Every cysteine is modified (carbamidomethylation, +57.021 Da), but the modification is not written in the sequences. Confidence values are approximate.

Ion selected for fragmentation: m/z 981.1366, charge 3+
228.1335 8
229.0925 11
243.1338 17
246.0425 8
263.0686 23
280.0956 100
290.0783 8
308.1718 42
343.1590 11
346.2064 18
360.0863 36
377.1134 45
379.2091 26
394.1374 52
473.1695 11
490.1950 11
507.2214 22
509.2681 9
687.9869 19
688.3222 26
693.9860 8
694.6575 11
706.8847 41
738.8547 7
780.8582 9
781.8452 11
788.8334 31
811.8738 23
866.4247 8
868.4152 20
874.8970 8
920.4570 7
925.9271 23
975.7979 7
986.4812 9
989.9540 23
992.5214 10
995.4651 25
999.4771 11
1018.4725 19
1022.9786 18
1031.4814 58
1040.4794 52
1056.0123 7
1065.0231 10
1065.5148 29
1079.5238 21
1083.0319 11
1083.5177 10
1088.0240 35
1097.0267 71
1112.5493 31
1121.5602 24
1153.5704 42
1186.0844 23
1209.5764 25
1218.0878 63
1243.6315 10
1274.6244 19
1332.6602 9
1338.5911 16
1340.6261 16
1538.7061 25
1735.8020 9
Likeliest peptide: VAHAKEENLSMHQM(ox)LDQTLLELNNM(ox) (50%); or VAHAKEENLSM(ox)HQMLDQTLLELNNM(ox) (50%)
Precursor neutral mass: 2940.388 Da
Peak labels for the leading candidate: 280.0956 [y2], 1097.0267 [b19²⁺], 1218.0878 [b21²⁺], 1031.4814 [b18-H2O²⁺], 394.1374 [y3], 1040.4794 [b18²⁺], 377.1134 [y3-NH3], 308.1718 [b3], 1153.5704 [b20²⁺], 1088.0240 [b19-H2O²⁺], 379.2091 [b4], 1209.5764 [b21-NH3²⁺], 811.8738 [b14²⁺], 263.0686 [y2-NH3], 925.9271 [b16²⁺], 989.9540 [b17²⁺], 507.2214 [y4], 868.4152 [b15²⁺], 1274.6244 [b22²⁺], 1022.9786 [y17-H2O²⁺], 243.1338 [internal LE], 490.1950 [y4-NH3], 229.0925 [internal NN], 992.5214 [b9], 1735.8020 [b15], 228.1335 [internal NL]

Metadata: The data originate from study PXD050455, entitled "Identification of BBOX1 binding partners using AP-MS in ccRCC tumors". The sample was obtained from Homo sapiens. Cleavage enzyme: trypsin. Which instrument and fragmentation? Q Exactive HF and HCD.